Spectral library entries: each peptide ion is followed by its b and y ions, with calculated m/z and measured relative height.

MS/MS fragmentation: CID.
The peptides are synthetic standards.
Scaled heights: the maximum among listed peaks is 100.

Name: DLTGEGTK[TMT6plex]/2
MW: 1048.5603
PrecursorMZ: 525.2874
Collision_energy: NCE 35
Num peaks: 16
229.118 2 b2
330.166 5 b3
332.197 1 y4²⁺
360.708 1 y5²⁺
376.276 15 y1
387.187 2 b4
411.232 22 y6²⁺
467.774 4 y7²⁺
477.323 7 y2
516.230 100 b5
534.345 18 y3
573.251 3 b6
663.387 5 y4
674.299 5 b7
720.409 8 y5
821.457 2 y6

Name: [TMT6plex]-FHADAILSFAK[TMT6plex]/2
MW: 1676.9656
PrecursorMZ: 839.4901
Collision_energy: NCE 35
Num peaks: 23
376.276 88 y1
377.239 26 b1
386.203 4 b5²⁺
442.745 4 b6²⁺
447.313 19 y2
514.298 26 b2
585.335 16 b3
594.381 22 y3
651.374 11 y10²⁺
651.856 2 b10²⁺
681.413 31 y4
700.362 100 b4
771.399 22 b5
794.497 55 y5
884.483 31 b6
907.581 19 y6
978.619 95 y7
997.567 28 b7
1084.599 9 b8
1093.646 32 y8
1164.683 32 y9
1301.741 30 y10
1302.704 22 b10

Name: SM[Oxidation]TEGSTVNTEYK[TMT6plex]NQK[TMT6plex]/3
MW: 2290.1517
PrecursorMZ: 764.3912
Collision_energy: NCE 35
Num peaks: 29
235.075 3 b2
336.122 3 b3
376.276 8 y1
465.165 6 b4
488.321 9 y4²⁺
504.334 7 y2
522.186 3 b5
569.853 11 y5²⁺
609.218 5 b6
618.377 7 y3
634.374 7 y6²⁺
684.898 12 y7²⁺
710.266 76 b7
741.919 100 y8²⁺
791.454 24 y9²⁺
809.335 5 b8
837.398 5 b13²⁺
841.978 18 y10²⁺
885.494 16 y11²⁺
894.420 4 b14²⁺
914.004 62 y12²⁺
923.378 3 b9
958.449 6 b15²⁺
978.526 27 y13²⁺
1024.425 2 b10
1029.049 57 y14²⁺
1153.468 1 b11
1316.531 5 b12
1368.789 1 y7

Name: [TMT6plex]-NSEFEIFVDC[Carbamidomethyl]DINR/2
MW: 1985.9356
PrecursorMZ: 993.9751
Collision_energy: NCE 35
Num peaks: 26
344.213 9 b1
402.246 32 y3
431.245 10 b2
517.273 4 y4
560.288 32 b3
677.304 100 y5
707.356 18 b4
778.856 1 y12²⁺
792.331 21 y6
822.372 2 y13²⁺
836.399 79 b5
891.399 16 y7
949.483 60 b6
1038.467 38 y8
1096.551 38 b7
1151.551 32 y9
1195.620 23 b8
1280.594 14 y10
1310.647 75 b9
1427.662 23 y11
1470.677 3 b10
1556.705 6 y12
1585.704 27 b11
1643.737 12 y13
1698.788 4 b12
1812.831 8 b13

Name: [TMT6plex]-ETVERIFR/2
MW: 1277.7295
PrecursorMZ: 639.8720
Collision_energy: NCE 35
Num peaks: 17
322.187 10 y2
359.213 42 b1
360.711 6 y5²⁺
422.740 42 b5²⁺
435.271 39 y3
460.260 42 b2
479.282 13 b6²⁺
552.816 52 b7²⁺
559.329 26 b3
591.373 61 y4
688.371 100 b4
720.415 6 y5
819.484 6 y6
844.473 13 b5
920.531 32 y7
957.557 6 b6
1104.625 48 b7

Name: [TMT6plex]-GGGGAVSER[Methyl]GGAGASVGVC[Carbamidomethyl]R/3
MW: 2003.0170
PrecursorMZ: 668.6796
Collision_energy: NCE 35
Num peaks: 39
287.192 3 b1
335.150 3 y2
339.174 1 y6²⁺
344.213 4 b2
401.235 4 b3
434.218 2 y3
458.256 6 b4
491.239 14 y4
495.743 2 y11²⁺
507.780 14 b9²⁺
529.293 28 b5
536.291 5 b10²⁺
564.802 7 b11²⁺
580.801 63 y12²⁺
590.308 10 y5
600.320 13 b12²⁺
628.362 46 b6
645.323 12 y13²⁺
677.340 15 y6
688.839 6 y14²⁺
707.865 51 b15²⁺
715.394 19 b7
738.373 9 y15²⁺
748.377 15 y7
757.400 15 b16²⁺
773.891 4 y16²⁺
785.910 100 b17²⁺
802.402 6 y17²⁺
805.398 27 y8
830.913 6 y18²⁺
835.445 38 b18²⁺
844.436 41 b8
859.424 17 y19²⁺
876.436 10 y9
915.460 48 b19²⁺
933.457 21 y10
990.479 53 y11
1071.574 1 b10
1160.595 2 y12

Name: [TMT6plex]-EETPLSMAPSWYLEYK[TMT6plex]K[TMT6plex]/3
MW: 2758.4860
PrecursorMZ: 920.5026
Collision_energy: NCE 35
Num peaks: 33
359.213 12 b1
367.270 3 y2²⁺
376.276 47 y1
448.802 9 y3²⁺
488.255 26 b2
513.323 9 y4²⁺
569.865 6 y5²⁺
589.303 41 b3
651.397 18 y6²⁺
686.356 6 b4
733.534 26 y2
744.437 15 y7²⁺
787.953 9 y8²⁺
799.440 12 b5
836.479 79 y9²⁺
871.998 50 y10²⁺
886.472 21 b6
896.597 32 y3
937.518 12 y11²⁺
981.034 24 y12²⁺
1017.512 18 b7
1025.640 18 y4
1037.576 6 y13²⁺
1086.102 88 y14²⁺
1088.550 65 b8
1136.626 32 y15²⁺
1138.724 26 y5
1185.602 9 b9
1192.616 56 b16²⁺
1272.634 12 b10
1301.787 100 y6
1574.898 3 y8
1671.951 15 y9

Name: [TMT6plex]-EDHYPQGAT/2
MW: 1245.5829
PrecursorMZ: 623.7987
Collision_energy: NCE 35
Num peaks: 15
248.124 1 y3
387.685 6 b4²⁺
436.211 3 b5²⁺
444.696 2 y8²⁺
473.235 36 y5
474.240 7 b2
500.240 25 b6²⁺
528.751 29 b7²⁺
564.270 100 b8²⁺
611.299 22 b3
636.299 7 y6
773.358 7 y7
774.362 65 b4
871.415 1 b5
999.473 2 b6

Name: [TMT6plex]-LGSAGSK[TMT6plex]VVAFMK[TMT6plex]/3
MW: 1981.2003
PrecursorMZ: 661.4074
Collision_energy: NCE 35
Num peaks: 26
343.254 6 b1
376.276 13 y1
400.276 2 b2
487.308 4 b3
507.316 12 y2
530.332 100 b7²⁺
558.345 5 b4
579.866 31 b8²⁺
615.366 7 b5
629.400 42 b9²⁺
640.912 3 y7²⁺
654.385 15 y3
664.919 7 b10²⁺
684.428 4 y8²⁺
702.398 1 b6
712.939 5 y9²⁺
725.422 63 y4
738.453 19 b11²⁺
748.457 4 y10²⁺
791.973 12 y11²⁺
803.973 12 b12²⁺
820.484 24 y12²⁺
824.490 16 y5
923.559 8 y6
1158.725 1 b8
1257.793 1 b9

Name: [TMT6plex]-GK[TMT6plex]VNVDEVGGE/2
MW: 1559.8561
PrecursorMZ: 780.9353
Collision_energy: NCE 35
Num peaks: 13
478.818 5 b5²⁺
536.332 100 b6²⁺
600.853 84 b7²⁺
644.450 2 b2
650.387 41 b8²⁺
678.898 35 b9²⁺
707.409 28 b10²⁺
743.518 5 b3
857.561 2 b4
917.421 2 y9
956.629 4 b5
1071.656 7 b6
1200.699 4 b7

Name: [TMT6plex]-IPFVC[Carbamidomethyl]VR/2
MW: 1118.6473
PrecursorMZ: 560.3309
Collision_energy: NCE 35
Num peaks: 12
175.119 3 y1
274.187 1 y2
343.254 44 b1
389.207 1 y6²⁺
434.218 1 y3
533.286 5 y4
587.375 5 b3
680.355 2 y5
686.444 9 b4
777.408 100 y6
846.474 5 b5
945.543 3 b6

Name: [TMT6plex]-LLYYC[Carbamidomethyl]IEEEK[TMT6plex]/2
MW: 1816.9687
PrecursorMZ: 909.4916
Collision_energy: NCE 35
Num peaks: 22
343.254 37 b1
376.276 61 y1
438.747 3 y5²⁺
456.338 40 b2
505.318 45 y2
600.294 2 y7²⁺
619.402 100 b3
634.361 32 y3
681.826 8 y8²⁺
738.368 9 y9²⁺
763.404 38 y4
782.465 28 b4
876.488 68 y5
942.496 23 b5
1036.518 41 y6
1055.580 12 b6
1184.622 25 b7
1199.582 49 y7
1313.665 15 b8
1362.645 42 y8
1442.708 30 b9
1475.729 24 y9

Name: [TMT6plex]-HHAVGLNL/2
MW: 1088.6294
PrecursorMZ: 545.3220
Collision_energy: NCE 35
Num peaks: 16
246.145 6 y2
337.700 5 b4²⁺
359.229 1 y3
366.211 19 b5²⁺
367.229 6 b1
416.250 4 y4
422.753 13 b6²⁺
479.775 100 b7²⁺
504.288 8 b2
515.319 9 y5
575.325 14 b3
586.356 3 y6
674.394 20 b4
723.415 3 y7
731.415 3 b5
844.499 11 b6